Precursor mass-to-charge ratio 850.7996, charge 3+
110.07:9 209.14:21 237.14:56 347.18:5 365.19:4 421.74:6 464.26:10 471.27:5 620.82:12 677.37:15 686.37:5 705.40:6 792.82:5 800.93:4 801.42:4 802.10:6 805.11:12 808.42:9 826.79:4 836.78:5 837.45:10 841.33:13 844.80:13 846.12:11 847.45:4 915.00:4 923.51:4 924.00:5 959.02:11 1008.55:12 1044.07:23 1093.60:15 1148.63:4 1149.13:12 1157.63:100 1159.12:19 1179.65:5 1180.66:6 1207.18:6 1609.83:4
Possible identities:
1. HVQVAVAHVSETITQLNLSGYRK (prob. 99%)
Modifications: none
Formula: C112H184N34O34
Theoretical neutral mass: 2549.3714 Da
Error: +2.2 ppm
Matched intensity: 83%
Backbone bonds with an ion: 13 of 22
Protein: S-phase kinase-associated protein 2 (SKP2, Q13309)
Location: 273-295
Organism: Homo sapiens
Precursor neutral mass: 2549.377 Da
Order not shown by the fragments: S10-E11, T12-I13, T14-Q15, N17-K23
Annotation:
  837.45 y7+
  1179.65 y10+
  1609.83 y14+
  923.51 y16++
  959.02 y17++
  1008.55 y18++
  1044.07 y19++
  1093.60 y20++
  1207.18 y22++
  805.11 y22+++
  237.14 b2+
  365.19 b3+
  464.26 b4+
  705.40 b7+
  421.74 b8++
  471.27 b9++
  1157.63 b11+
  686.37 b13++
  800.93 b15++
  915.00 y16-NH3++
  1148.63 y21-H2O++
  1149.13 y21-NH3++
  347.18 b3-H2O+
  620.82 b12-H2O++
  677.37 b13-H2O++
  209.14 a2+
  844.80 precursor-H2O+++
  110.07 immonium H
  1180.66 y10+ M+1

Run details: The sample analysed here came from Homo sapiens. Digestion enzyme: trypsin. Which fragmentation method? HCD.